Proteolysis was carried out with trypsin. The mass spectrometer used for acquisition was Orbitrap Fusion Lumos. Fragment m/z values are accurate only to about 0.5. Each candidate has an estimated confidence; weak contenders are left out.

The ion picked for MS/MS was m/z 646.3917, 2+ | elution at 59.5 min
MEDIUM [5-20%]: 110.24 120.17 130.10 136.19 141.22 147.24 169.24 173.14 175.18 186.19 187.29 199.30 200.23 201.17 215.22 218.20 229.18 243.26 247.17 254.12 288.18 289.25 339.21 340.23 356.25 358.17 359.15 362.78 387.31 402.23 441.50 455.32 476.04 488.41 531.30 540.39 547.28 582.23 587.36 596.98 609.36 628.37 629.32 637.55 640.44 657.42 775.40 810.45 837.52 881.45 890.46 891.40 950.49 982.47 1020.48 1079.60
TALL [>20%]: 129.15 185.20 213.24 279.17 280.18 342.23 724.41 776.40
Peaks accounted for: 147.24 = y1 +K; 218.20 = y2 +A; 289.25 = y3 +A; 402.23 = y4 +L; 587.36 = y6 +GQ; 724.41 = y7 +H; 362.78 = y7++; 837.52 = y8 +L; 950.49 = y9 +L; 476.04 = y9++; 1079.60 = y10 +E; 596.98 = y11++ +I; 213.24 = b2 +VI; 342.23 = b3 +E; 455.32 = b4 +L; 890.46 = b8; 129.15 = y1-H2O; 201.17 = y2-NH3; 531.30 = y10-H2O++; 185.20 = a2; 540.39 = a5 or y10++; 637.55 = p-H2O++; 110.24 = imm. H
Possible sequences:
- VIELLHGQLAAK	almost certain
Modified residues: none; Formula: C59H102N16O16; Backbone bonds with an ion: 10 of 11; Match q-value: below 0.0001; Residues whose order the peaks leave open: G7-Q8